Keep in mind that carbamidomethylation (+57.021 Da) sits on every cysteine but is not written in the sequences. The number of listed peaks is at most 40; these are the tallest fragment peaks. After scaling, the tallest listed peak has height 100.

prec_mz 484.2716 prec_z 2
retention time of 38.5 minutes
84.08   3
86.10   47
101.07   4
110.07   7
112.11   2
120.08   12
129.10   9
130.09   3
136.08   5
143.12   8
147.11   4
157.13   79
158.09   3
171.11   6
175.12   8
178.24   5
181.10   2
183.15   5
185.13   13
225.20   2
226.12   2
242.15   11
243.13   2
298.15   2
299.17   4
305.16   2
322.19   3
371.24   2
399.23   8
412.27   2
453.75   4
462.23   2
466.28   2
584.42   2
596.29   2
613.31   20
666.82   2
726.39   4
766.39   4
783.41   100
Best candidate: AIGLQYFR
Estimated probability: 99%
Monoisotopic mass: 966.5287 Da
Precursor error: -0.1 ppm
Share of listed intensity explained: 83%
Protein's organism: Prevotella intermedia
Residues the ladder does not order: A1-I2, Q5-Y6
Annotated peaks:
* 86.10 = Imm-L/I
* 101.07 = Imm-Q
* 120.08 = Imm-F
* 136.08 = Imm-Y
* 143.12 = IG-CO internal
* 157.13 = a2
* 158.09 = y1-NH3
* 171.11 = IG internal
* 175.12 = y1
* 185.13 = b2
* 242.15 = b3
* 299.17 = GLQ internal
* 305.16 = y2-NH3
* 322.19 = y2
* 462.23 = GLQY internal
* 596.29 = y4-NH3
* 613.31 = y4
* 726.39 = y5
* 766.39 = y6-NH3
* 783.41 = y6

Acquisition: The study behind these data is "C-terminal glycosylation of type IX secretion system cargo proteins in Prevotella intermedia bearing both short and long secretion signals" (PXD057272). The biological source of the sample is Prevotella intermedia ATCC 25611 = DSM 20706. Experimental condition: strain: ATCC 25611; medium: brain-heart infusion and tryptic soy broth with hemin, vitamin K and cysteine; time: 24 h growth. The protein sample was treated with trypsin for digestion. These spectra were measured on Orbitrap Fusion Lumos.